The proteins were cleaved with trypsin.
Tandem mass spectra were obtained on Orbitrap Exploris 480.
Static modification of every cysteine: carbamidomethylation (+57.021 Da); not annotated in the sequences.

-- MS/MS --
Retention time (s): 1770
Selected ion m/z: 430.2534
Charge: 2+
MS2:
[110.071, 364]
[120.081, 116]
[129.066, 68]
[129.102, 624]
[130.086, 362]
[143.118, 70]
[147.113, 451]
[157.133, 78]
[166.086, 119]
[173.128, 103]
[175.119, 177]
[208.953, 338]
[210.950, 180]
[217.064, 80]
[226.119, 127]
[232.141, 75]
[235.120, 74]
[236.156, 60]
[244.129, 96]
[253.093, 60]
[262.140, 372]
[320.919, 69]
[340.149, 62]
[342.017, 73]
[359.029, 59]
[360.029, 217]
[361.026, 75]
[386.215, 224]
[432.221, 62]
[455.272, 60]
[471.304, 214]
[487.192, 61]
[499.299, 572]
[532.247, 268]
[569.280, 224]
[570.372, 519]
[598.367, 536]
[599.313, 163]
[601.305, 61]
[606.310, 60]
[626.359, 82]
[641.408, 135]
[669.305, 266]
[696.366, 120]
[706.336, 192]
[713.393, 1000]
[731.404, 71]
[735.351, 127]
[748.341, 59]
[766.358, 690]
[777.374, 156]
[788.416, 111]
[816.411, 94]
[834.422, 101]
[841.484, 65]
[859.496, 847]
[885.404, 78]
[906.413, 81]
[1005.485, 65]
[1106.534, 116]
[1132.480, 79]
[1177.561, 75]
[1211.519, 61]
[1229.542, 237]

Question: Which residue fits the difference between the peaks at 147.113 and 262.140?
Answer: The gap equals 115.027 and corresponds to aspartate (D), which has a residue mass of 115.027.

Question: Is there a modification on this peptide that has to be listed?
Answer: Modifications to report: none.

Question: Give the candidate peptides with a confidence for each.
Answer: RQTIVDK - strong, 95%

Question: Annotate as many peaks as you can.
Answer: 129.102 y1-H2O | 130.086 y1-NH3 | 147.113 y1 | 244.129 y2-H2O | 262.140 y2 | 386.215 b3 | 471.304 a4 | 499.299 b4 | 570.372 a5 | 598.367 b5 | 696.366 b6-NH3 | 713.393 b6 | 859.496 prec

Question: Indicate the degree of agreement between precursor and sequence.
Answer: m/z (calc) = 430.2534; error = -0.1 ppm.

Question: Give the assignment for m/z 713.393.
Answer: m/z: 713.393 | Ion: b6 | Description: the first 6 residues (RQTIVD), charge 1+

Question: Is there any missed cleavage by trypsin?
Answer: The missed-cleavage count is 1, with no cut after R1.

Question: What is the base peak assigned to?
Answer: m/z: 713.393 | Ion: b6 | Description: the first 6 residues (RQTIVD), charge 1+